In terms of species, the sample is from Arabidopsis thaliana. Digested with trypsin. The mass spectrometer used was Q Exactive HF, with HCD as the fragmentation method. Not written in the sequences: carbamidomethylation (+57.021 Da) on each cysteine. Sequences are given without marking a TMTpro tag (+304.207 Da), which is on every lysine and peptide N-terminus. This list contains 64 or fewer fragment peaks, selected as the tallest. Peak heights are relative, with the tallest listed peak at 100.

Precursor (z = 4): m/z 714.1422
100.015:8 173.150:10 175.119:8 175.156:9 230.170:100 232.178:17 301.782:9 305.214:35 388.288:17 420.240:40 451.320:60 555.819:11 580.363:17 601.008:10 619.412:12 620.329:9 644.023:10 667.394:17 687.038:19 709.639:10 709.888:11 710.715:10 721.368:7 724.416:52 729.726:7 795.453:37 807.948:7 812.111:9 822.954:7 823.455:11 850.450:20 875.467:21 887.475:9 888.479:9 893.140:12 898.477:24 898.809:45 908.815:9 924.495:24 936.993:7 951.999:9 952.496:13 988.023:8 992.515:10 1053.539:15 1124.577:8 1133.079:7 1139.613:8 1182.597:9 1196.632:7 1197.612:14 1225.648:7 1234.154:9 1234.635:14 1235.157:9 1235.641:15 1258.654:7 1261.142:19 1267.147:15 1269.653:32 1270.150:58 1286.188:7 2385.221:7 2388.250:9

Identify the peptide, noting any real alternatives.
DKEEEKEEEAGSEK
Match probability: 99%
Next best: none close

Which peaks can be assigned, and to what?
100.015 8 ?
173.150 10 ?
175.119 8 ?
175.156 9 ?
230.170 100 ?
232.178 17 ?
301.782 9 ?
305.214 35 tag ion
388.288 17 ?
420.240 40 b1
451.320 60 y1
555.819 11 b4^2+
580.363 17 y2
601.008 10 b7^3+
619.412 12 ?
620.329 9 ?
644.023 10 b8^3+
667.394 17 y3
687.038 19 b9^3+
709.639 10 precursor-18^4+
709.888 11 precursor-17^4+
710.715 10 b10^3+
721.368 7 ?
724.416 52 y4
729.726 7 b11^3+
795.453 37 y5
807.948 7 y9^2+
812.111 9 y13^3+
822.954 7 ?
823.455 11 ?
850.450 20 ?
875.467 21 ?
887.475 9 ?
888.479 9 ?
893.140 12 ?
898.477 24 ?
898.809 45 ?
908.815 9 ?
924.495 24 y6
936.993 7 y11^2+
951.999 9 ?
952.496 13 ?
988.023 8 ?
992.515 10 y12-18^2+
1053.539 15 y7
1124.577 8 ?
1133.079 7 ?
1139.613 8 ?
1182.597 9 y8
1196.632 7 ?
1197.612 14 ?
1225.648 7 ?
1234.154 9 ?
1234.635 14 ?
1235.157 9 ?
1235.641 15 ?
1258.654 7 ?
1261.142 19 ?
1267.147 15 ?
1269.653 32 ?
1270.150 58 ?
1286.188 7 ?
2385.221 7 b13-18
2388.250 9 ?